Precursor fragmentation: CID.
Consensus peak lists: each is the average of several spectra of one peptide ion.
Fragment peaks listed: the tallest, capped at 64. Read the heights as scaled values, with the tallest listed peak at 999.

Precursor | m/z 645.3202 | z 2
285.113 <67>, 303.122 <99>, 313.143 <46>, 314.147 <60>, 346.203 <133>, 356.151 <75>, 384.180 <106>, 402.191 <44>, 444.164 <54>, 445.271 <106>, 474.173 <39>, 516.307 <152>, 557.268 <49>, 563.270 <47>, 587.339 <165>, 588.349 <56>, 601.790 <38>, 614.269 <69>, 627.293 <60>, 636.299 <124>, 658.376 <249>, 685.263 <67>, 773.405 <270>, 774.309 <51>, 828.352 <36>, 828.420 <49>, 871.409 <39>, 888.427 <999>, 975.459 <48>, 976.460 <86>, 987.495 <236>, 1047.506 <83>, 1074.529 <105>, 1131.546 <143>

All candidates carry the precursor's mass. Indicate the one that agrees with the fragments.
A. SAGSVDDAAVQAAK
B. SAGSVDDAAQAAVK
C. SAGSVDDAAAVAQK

Result: C, SAGSVDDAAAVAQK. Number of matched b and y ions: 12 for A, 12 for B and 14 for C.

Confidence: confident
Annotated peaks: [(346.203, "y(3)"), (445.271, "y(4)"), (516.307, "y(5)"), (587.339, "y(6)"), (658.376, "y(7)"), (773.405, "y(8)"), (888.427, "y(9)"), (987.495, "y(10)"), (1074.529, "y(11)"), (1131.546, "y(12)"), (601.790, "y(13)²⁺"), (303.122, "b(4)"), (402.191, "b(5)"), (774.309, "b(9)"), (871.409, "y(9)-NH3"), (557.268, "y(12)-H2O²⁺"), (285.113, "b(4)-H2O"), (384.180, "b(5)-H2O"), (685.263, "b(8)-H2O"), (636.299, "p-H2O²⁺"), (588.349, "y(6) iso1")]